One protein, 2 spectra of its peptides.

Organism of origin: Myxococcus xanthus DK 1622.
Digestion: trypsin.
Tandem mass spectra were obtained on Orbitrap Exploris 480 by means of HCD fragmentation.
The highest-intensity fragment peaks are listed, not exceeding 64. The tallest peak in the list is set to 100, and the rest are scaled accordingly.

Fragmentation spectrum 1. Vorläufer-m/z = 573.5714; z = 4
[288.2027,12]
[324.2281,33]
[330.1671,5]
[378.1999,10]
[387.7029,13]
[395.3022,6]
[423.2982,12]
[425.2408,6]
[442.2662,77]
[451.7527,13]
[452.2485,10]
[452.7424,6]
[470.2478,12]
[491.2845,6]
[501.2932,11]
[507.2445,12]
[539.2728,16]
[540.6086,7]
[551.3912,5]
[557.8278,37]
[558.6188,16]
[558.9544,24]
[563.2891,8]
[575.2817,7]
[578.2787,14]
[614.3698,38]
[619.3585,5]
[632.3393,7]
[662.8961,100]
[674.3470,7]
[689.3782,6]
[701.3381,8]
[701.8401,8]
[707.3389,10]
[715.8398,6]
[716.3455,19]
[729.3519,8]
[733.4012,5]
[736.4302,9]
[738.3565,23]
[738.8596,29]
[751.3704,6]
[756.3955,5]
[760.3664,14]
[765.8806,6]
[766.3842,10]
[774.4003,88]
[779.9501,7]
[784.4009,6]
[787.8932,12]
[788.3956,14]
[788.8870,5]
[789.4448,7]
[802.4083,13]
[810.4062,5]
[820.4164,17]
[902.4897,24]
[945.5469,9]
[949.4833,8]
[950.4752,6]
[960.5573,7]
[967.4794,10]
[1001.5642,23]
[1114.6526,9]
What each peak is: y4+ (378.1999), y5+ (507.2445), y6+ (578.2787), y8+ (774.4003), y8++ (387.7029), y9+ (902.4897), y9++ (451.7527), y10+ (1001.5642), y10++ (501.2932), y11+ (1114.6526), y11++ (557.8278), y12++ (614.3698), y13++ (662.8961), y13+++ (442.2662), y14++ (736.4302), y14+++ (491.2845), y15++ (779.9501), b5+ (632.3393), b6+ (733.4012), b7+ (820.4164), b8+ (967.4794), y7-H2O++ (330.1671), y8-H2O+ (756.3955), b7-H2O+ (802.4083), b8-H2O+ (949.4833), b8-NH3+ (950.4752), internal-PLI (324.2281), internal-PLIV (423.2982), internal-PLIVK (551.3912)
ID: LNKEFTSFPLIVKPVAEGSSK (99%)

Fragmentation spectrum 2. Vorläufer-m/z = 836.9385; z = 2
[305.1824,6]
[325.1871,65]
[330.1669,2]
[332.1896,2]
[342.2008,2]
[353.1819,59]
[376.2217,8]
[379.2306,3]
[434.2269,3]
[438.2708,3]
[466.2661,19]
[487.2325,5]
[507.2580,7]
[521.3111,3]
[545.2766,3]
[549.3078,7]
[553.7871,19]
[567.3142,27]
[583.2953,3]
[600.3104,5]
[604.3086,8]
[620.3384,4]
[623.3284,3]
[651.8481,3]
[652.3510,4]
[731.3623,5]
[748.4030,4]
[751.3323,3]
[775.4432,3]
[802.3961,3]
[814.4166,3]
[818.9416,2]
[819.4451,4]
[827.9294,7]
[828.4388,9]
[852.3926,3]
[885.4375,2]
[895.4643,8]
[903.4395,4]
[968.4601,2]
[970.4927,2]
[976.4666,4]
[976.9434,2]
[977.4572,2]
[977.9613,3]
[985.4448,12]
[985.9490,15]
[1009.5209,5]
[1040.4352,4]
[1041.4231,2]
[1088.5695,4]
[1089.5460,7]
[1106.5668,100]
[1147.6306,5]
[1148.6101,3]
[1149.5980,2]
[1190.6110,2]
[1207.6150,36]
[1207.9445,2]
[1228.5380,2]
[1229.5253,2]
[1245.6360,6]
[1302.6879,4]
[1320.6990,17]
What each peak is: y3+ (305.1824), y4+ (376.2217), y5+ (507.2580), y6+ (620.3384), y7+ (748.4030), y8+ (895.4643), y9+ (1009.5209), y10+ (1106.5668), y10++ (553.7871), y11+ (1207.6150), y11++ (604.3086), y12+ (1320.6990), b4+ (353.1819), b5+ (466.2661), b6+ (567.3142), y10-NH3+ (1089.5460), y10-NH3++ (545.2766), y12-H2O+ (1302.6879), y12-H2O++ (651.8481), b6-H2O+ (549.3078), b11-H2O+ (1148.6101), b11-NH3+ (1149.5980), a4+ (325.1871), a5+ (438.2708), precursor-H2O++ (827.9294), internal-PNFQ (487.2325), internal-PNFQL (600.3104), y12-H2O++ iso1 (652.3510)
ID: (pyro)-QAGILTPNFQLMATGK (99%)

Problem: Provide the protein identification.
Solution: D-alanine-D-alanine ligase family protein (MXAN_4097, Q1D4Z8).

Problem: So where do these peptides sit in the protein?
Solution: QAGILTPNFQLMATGK (464-479), LNKEFTSFPLIVKPVAEGSSK (482-502).

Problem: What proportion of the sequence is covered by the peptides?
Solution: The peptides include 37 of the 729 residues of the protein (5%).